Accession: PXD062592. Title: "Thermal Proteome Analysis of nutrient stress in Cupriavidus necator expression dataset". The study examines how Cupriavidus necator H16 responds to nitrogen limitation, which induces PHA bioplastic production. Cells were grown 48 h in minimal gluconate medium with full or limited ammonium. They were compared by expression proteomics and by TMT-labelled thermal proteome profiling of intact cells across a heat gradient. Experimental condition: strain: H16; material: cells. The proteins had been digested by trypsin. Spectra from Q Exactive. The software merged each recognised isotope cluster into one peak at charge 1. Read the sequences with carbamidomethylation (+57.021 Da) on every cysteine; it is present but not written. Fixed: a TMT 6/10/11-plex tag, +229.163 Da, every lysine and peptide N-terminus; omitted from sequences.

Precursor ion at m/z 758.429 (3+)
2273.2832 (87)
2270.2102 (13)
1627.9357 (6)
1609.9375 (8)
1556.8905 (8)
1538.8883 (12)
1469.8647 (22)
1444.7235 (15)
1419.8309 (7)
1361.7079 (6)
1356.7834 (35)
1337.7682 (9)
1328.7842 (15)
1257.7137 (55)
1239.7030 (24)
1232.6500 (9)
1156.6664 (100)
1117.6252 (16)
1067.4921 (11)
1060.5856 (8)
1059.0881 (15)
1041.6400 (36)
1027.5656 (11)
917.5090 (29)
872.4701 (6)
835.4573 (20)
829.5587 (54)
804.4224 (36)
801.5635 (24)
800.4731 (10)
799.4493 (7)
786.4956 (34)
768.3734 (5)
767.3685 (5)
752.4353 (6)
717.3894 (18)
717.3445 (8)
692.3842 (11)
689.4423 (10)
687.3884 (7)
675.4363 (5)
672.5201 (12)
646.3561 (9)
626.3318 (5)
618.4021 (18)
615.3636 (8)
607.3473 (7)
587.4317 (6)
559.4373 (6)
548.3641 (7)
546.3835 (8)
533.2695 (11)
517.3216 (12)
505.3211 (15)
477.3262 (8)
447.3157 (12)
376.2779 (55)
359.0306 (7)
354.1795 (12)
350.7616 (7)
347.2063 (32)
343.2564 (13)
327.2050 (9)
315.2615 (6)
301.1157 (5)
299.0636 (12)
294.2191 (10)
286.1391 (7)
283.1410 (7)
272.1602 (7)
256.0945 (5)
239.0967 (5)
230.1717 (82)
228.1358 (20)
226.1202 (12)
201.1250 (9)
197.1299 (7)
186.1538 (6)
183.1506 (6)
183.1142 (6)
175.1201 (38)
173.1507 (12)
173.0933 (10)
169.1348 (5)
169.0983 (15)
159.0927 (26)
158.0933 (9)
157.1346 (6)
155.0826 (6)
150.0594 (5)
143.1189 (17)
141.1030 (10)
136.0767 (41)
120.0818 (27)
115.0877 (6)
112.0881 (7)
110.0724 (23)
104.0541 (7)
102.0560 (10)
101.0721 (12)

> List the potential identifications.
KLEPDDTVLSAIADTAR (secure, 99%)

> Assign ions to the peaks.
y1 +R	175.1201
y3 +TA	347.2063
y5 +AD	533.2695
y6 +I	646.3561
y7 +A	717.3894
y8 +S	804.4224
y9 +L	917.5090
y11 +TV	1117.6252
y12 +D	1232.6500
y14 +PD	1444.7235
b1 +K	587.4317
b1++	294.2191
b2++ +L	350.7616
b3 +E	829.5587
b5 +PD	1041.6400
b6 +D	1156.6664
b7 +T	1257.7137
b8 +V	1356.7834
b9 +L	1469.8647
b10 +S	1556.8905
b11 +A	1627.9357
y1-NH3	158.0933
b7-H2O	1239.7030
b10-H2O	1538.8883
b11-H2O	1609.9375
a1	559.4373
a2	672.5201
a3	801.5635
a8	1328.7842
precursor-H2O+++	752.4353
precursor	2273.2832
int TA-H2O	155.0826
int TA	173.0933
int TV-H2O	183.1142
int TV	201.1250
int LSA	272.1602
imm(E)	102.0560
imm(R-NH3)	112.0881
whole tag	230.1717

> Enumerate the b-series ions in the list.
b1, b2, b3, b5, b6, b7, b8, b9, b10 and b11.

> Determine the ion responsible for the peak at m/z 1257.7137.
The ion b7 gives the peak at m/z 1257.7137; it corresponds to the first 7 residues (KLEPDDT), charge 1+.

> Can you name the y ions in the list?
y1, y3, y5, y6, y7, y8, y9, y11, y12 and y14.